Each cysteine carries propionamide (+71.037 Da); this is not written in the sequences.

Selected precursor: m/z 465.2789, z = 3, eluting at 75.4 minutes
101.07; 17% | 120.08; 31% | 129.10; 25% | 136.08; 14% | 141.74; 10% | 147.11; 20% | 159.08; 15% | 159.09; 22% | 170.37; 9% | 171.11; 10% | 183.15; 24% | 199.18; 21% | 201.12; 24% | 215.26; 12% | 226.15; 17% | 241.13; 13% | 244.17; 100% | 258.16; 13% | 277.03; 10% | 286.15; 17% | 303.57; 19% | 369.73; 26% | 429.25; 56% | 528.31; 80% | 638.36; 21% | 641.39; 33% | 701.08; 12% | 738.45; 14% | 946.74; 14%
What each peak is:
y1	147.11
y2	244.17
y4	429.25
y5	528.31
y6	641.39
y7	738.45
y7^2+	369.73
b2	286.15
y1-18	129.10
y2-18	226.15
a2	258.16
internal-IG	171.11
Imm-Q	101.07
Imm-W	159.09
Putative peptide: WVLIGSPLVGQPK
P(correct): 0.99
Modified residues: none
Matched intensity: 64%
Backbone bonds with an ion: 7 of 12
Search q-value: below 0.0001
Protein match: Integrin alpha-1 (ITGA1, F1MMN6)
Species: Bos taurus
Observed mass: 1392.815 Da

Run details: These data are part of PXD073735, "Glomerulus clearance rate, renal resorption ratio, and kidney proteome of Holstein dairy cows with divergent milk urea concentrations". Organism: Bos taurus. Conditions of this sample: strain: German Holstein; material: kidney cortex and medulla; medium: total mixed ration, 15% crude protein. enzyme=trypsin. The instrument was Q Exactive HF.